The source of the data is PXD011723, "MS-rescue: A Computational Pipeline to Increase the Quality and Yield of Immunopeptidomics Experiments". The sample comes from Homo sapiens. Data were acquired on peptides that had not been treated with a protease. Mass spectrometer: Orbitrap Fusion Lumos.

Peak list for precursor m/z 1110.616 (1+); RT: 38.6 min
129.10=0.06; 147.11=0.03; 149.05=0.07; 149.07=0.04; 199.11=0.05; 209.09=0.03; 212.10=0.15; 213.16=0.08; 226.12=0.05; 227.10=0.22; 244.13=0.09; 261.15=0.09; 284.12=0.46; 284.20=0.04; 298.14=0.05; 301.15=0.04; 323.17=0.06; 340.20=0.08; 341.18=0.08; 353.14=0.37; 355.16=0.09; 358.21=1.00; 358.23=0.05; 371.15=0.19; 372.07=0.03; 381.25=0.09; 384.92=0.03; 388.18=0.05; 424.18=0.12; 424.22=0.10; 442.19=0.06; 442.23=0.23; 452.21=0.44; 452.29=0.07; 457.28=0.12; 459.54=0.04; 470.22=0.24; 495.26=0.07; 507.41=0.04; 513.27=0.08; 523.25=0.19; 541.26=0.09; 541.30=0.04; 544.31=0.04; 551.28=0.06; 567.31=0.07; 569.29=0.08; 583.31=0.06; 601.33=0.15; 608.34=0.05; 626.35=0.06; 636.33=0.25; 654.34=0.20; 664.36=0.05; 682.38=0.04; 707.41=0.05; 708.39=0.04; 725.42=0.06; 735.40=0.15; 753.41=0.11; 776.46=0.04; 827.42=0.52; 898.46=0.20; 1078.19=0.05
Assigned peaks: y(1)-H2O (129.10), y(1) (147.11), b(2) (213.16), internal GSV-H2O (226.12), internal GSV (244.13), y(2) (261.15), internal PEG (284.12), b(3) (284.20), internal APE (298.14), y(3)-H2O (340.20), internal GSVP (341.18), internal APEG (355.16), y(3) (358.21), internal PEGS (371.15), b(4) (381.25), y(4) (457.28), internal PEGSV (470.22), y(5) (544.31), b(6) (567.31), y(6) (601.33), a(7) (626.35), b(7)-H2O (636.33), b(7) (654.34), a(8) (725.42), b(8)-H2O (735.40), b(8) (753.41), y(8) (827.42), y(9) (898.46)
Best candidate: VLAPEGSVPNK 99%
PTMs: none | Formula: C49H83N13O16 | Bond coverage: 9 of 10 | From protein: Ras GTPase-activating protein-binding protein 2 (G3BP2, Q9UN86) | Position in protein: 113-123 | Species: Homo sapiens | Residues whose order the peaks leave open: V1-L2